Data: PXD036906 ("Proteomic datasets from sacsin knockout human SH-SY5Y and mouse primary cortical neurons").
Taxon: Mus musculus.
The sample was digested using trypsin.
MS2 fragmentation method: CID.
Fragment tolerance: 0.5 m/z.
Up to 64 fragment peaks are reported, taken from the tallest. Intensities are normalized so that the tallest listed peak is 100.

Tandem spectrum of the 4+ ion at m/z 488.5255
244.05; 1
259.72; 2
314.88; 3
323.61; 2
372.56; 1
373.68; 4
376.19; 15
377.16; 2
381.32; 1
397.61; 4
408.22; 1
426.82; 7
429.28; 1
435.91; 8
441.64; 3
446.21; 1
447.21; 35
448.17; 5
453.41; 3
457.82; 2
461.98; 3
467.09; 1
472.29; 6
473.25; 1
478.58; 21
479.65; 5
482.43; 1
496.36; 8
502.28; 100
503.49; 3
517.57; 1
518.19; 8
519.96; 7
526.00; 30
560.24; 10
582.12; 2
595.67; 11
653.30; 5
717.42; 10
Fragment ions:
376.19  y1
447.21  y2
518.19  y3
502.28  y8^2
426.82  b6^2
560.24  b9^2
595.67  b10^2
717.42  b12^2
377.16  y1+i
448.17  y2+i
Best candidate: (+229.16)-HTQGAQPGLADQAAK(+229.16), probability 0.99
Modifications: a TMT 6/10/11-plex tag on the N-terminus and a TMT 6/10/11-plex tag on K15
Chemical formula: C78[13C]8H141N23[15N]2O26
From protein: SRC kinase signaling inhibitor 1 (Srcin1, Q9QWI6)
Taxon: Mus musculus
Precursor neutral mass: 1950.073 Da